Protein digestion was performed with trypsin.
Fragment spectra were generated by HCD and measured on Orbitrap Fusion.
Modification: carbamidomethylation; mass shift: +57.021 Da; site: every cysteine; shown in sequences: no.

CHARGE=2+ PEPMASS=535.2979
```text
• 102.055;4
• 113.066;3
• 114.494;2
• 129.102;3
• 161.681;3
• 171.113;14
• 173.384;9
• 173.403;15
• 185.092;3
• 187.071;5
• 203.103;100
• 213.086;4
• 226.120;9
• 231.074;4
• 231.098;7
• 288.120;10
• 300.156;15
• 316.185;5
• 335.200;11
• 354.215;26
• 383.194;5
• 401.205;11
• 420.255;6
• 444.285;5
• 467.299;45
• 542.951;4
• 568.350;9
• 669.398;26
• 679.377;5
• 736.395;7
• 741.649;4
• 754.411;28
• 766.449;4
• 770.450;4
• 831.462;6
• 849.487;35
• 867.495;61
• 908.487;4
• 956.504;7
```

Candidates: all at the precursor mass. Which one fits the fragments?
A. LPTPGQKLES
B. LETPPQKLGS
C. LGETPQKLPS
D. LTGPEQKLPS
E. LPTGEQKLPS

Candidate C, LGETPQKLPS.

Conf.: near certain, 99%
Peak assignments: 203.103 y2, 316.185 y3, 444.285 y4, 669.398 y6, 335.200 y6^2, 770.450 y7, 956.504 y9, 171.113 b2, 300.156 b3, 401.205 b4, 754.411 b7, 867.495 b8, 185.092 y2-H2O, 383.194 b4-H2O, 736.395 b7-H2O, 849.487 b8-H2O, 187.071 GE internal, 213.086 ET-H2O internal, 226.120 PQ internal, 231.098 ET internal, 288.120 GET internal, 354.215 PQK internal, 467.299 PQKL internal, 102.055 imm. E